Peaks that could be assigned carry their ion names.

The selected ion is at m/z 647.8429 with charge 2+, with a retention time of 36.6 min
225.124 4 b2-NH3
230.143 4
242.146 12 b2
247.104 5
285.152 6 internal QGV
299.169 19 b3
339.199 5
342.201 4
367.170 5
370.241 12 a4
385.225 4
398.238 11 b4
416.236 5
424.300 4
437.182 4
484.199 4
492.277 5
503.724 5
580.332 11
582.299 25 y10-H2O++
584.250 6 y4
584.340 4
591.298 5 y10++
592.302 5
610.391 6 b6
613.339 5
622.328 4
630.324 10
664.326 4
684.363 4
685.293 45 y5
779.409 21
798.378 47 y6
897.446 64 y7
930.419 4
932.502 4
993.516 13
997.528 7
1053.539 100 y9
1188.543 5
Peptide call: IQGVVLTMYDR, secure, 99%
PTMs: none
Intensity explained: 70%
Bond coverage: 7 of 10
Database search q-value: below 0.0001
Source protein: Chromosome partitioning protein ParA (parA, B8GW31)
Residues: 184-194
Cleavage: one end was not made by the enzyme
Order not fixed by the main ion series: M8-R11

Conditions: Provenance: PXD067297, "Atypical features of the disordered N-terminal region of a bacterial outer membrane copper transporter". Sample origin: Caulobacter vibrioides NA1000. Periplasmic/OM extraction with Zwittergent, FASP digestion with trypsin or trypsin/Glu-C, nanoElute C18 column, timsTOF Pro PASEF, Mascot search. The sample: strain: NA1000; medium: PYE. The digestion used trypsin. The mass spectrometer was timsTOF Pro.